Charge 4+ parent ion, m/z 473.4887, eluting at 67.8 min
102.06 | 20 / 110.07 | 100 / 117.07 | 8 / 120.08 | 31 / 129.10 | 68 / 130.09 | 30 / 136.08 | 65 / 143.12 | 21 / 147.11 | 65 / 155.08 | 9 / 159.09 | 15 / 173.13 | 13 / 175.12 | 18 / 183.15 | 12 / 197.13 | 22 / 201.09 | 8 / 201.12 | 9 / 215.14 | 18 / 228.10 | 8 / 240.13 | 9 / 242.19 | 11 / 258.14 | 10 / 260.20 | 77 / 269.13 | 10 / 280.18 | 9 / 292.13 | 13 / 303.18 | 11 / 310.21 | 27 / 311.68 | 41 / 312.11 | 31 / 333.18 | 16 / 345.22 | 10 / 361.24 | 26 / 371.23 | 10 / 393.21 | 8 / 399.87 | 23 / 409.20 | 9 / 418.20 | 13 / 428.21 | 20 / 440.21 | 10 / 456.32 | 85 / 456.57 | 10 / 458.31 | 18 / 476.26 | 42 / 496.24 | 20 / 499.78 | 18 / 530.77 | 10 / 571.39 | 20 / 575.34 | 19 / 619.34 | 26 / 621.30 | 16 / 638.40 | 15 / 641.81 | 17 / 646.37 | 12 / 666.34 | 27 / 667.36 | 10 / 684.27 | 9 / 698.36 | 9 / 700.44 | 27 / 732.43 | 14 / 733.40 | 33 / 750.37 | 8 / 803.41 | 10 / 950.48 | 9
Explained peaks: [(147.11, "y1"), (333.18, "y3"), (496.24, "y4"), (666.34, "y6"), (803.41, "y7"), (950.48, "y8"), (621.30, "y10++"), (312.11, "b2"), (440.21, "b3"), (269.13, "b4++"), (409.20, "b9+++"), (641.81, "b10++"), (428.21, "b10+++"), (698.36, "b11++"), (129.10, "y1-H2O"), (130.09, "y1-NH3"), (258.14, "y2-H2O"), (530.77, "y9-H2O++"), (102.06, "imm(E)"), (110.07, "imm(H)"), (120.08, "imm(F)"), (136.08, "imm(Y)")]
Sequences that fit:
- HC[Propionamide]KPIYQFHGLYGEK - 75%

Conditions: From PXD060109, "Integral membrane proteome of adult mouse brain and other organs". Sample species: Mus musculus. Digested with trypsin.